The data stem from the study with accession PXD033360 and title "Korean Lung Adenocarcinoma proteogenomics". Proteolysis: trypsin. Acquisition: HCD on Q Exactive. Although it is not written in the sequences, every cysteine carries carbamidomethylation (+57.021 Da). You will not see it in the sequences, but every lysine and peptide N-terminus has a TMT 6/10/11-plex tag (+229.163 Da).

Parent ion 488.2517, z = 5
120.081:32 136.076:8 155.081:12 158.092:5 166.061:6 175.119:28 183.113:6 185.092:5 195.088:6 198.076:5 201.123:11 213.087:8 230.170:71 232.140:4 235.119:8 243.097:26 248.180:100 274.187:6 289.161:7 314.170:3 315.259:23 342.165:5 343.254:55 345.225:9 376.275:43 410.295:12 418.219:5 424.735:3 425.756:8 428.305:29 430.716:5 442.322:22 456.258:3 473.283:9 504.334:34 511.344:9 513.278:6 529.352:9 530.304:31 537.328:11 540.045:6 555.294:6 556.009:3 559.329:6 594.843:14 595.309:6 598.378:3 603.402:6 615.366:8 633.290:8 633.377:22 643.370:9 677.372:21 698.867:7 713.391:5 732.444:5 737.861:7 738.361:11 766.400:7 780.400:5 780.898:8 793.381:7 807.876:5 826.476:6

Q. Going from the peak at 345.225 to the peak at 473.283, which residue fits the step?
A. The peaks are 128.058 apart, matching glutamine (Q) with residue mass 128.059.

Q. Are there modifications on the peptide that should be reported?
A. Yes, list oxidation on M6.

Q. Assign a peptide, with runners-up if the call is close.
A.
- IVSSAM[Oxidation]EPDREYHFGQAVR	90%

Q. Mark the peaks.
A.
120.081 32 imm F
136.076 8 imm Y
155.081 12 ?
158.092 5 y1-NH3
166.061 6 ?
175.119 28 y1
183.113 6 ?
185.092 5 ?
195.088 6 ?
198.076 5 ?
201.123 11 ?
213.087 8 ?
230.170 71 intact tag
232.140 4 ?
235.119 8 ?
243.097 26 ?
248.180 100 ?
274.187 6 y2
289.161 7 ?
314.170 3 ?
315.259 23 a1
342.165 5 ?
343.254 55 b1
345.225 9 y3
376.275 43 ?
410.295 12 ?
418.219 5 ?
424.735 3 ?
425.756 8 ?
428.305 29 ?
430.716 5 ?
442.322 22 b2
456.258 3 y4-NH3
473.283 9 y4
504.334 34 ?
511.344 9 b3-H2O
513.278 6 y5-NH3
529.352 9 b3
530.304 31 y5
537.328 11 ?
540.045 6 ?
555.294 6 ?
556.009 3 ?
559.329 6 ?
594.843 14 ?
595.309 6 ?
598.378 3 b4-H2O
603.402 6 ?
615.366 8 ?
633.290 8 ?
633.377 22 ?
643.370 9 ?
677.372 21 y6
698.867 7 ?
713.391 5 ?
732.444 5 ?
737.861 7 y12^2+
738.361 11 y12^2+ 13C
766.400 7 ?
780.400 5 ?
780.898 8 ?
793.381 7 y13-H2O^2+
807.876 5 ?
826.476 6 ?

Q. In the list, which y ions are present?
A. y1, y2, y3, y4, y5, y6 and y12.

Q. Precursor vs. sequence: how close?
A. Calculated m/z: 488.2485; error: +6.6 ppm.

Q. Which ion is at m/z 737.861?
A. The peak at m/z 737.861 comes from y12^2+, that is, the last 12 residues (PDREYHFGQAVR), charge 2+.